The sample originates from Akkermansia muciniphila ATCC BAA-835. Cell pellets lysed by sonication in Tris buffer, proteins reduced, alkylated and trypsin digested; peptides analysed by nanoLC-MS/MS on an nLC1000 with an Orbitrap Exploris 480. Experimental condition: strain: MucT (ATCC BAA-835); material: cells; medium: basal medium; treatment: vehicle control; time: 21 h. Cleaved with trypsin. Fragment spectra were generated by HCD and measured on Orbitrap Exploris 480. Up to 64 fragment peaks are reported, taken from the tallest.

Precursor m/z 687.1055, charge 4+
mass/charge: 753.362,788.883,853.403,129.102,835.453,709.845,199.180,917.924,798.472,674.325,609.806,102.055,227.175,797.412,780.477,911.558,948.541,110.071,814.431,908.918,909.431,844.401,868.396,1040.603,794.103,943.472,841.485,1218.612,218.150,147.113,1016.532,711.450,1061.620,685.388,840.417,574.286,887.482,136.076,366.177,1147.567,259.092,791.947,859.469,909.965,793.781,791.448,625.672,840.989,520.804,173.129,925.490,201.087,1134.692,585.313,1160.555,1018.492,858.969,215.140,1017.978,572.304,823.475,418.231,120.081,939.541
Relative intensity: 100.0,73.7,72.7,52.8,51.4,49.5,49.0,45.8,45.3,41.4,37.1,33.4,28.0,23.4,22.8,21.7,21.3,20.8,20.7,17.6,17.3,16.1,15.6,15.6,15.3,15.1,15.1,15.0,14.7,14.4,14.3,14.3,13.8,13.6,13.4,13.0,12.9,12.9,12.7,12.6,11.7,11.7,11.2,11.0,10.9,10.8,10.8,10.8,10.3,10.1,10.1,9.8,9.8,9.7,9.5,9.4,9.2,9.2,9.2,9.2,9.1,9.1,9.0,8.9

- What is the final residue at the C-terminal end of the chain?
  Lysine, written K.

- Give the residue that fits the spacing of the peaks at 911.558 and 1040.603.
  The gap comes to 129.045. The residue that fits is glutamate (E), residue mass 129.043.

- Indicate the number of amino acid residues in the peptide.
  The peptide is 25 residues long.

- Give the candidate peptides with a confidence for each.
  LLAKDGLSLEEASAEAMEARWQQAK (0.99)

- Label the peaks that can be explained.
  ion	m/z
immonium E	102.055
y1-H2O	129.102
y1	147.113
a2	199.180
internal-EA	201.087
y2	218.150
b2	227.175
internal-EE	259.092
b10 2+	520.804
y9 2+	574.286
y10 2+	609.806
y11 2+	674.325
y12 2+	709.845
b7	711.450
y13 2+	753.362
y14 2+	788.883
b8	798.472
y23 3+	840.417
y15-H2O 2+	844.401
y15 2+	853.403
y7	887.482
y16-H2O 2+	908.918
b9	911.558
y16 2+	917.924
y8	1016.532
y18 2+	1017.978
b10	1040.603
y9	1147.567
y21 2+	1160.555
y10	1218.612

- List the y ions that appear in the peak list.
  y1, y2, y7, y8, y9, y10, y11, y12, y13, y14, y15, y16, y18, y21 and y23.

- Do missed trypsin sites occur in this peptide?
  2 found, after K4 and R20.

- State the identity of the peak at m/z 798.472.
  The ion b8 accounts for m/z 798.472: the first 8 residues (LLAKDGLS), charge 1+.